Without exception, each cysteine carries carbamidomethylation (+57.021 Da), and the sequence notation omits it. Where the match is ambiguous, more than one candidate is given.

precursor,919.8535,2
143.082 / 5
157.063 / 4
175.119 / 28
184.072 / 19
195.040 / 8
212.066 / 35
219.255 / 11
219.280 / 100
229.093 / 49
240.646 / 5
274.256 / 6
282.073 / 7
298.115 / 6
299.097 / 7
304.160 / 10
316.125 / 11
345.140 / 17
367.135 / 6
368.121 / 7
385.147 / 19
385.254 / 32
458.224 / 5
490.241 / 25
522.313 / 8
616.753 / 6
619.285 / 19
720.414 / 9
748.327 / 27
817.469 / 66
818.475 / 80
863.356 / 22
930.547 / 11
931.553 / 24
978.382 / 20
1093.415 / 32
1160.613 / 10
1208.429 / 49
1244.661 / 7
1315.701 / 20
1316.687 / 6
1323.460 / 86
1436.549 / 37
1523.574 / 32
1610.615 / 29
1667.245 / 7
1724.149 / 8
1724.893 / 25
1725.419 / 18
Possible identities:
- NNSSLDDDDDEEWER (0.99)
Molecular formula: C72H103N21O36
Calculated mass: 1837.6875 Da
Error: +2.7 ppm
Matched intensity: 50%
Backbone bonds with an ion: 13 of 14
Ion assignments: 175.119 is y1 | 304.160 is y2 | 490.241 is y3 | 619.285 is y4 | 748.327 is y5 | 863.356 is y6 | 978.382 is y7 | 1093.415 is y8 | 1208.429 is y9 | 1323.460 is y10 | 1436.549 is y11 | 1523.574 is y12 | 1610.615 is y13 | 229.093 is b2 | 316.125 is b3 | 212.066 is b2-NH3 | 298.115 is b3-H2O | 299.097 is b3-NH3 | 385.147 is b4-H2O

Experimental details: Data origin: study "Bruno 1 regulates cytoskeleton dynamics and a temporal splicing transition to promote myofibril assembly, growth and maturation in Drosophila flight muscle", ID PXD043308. Source organism: Drosophila melanogaster. Conditions of this sample: material: flight muscle. Proteolysis: trypsin. Acquisition details: instrument Q Exactive HF, fragmentation HCD.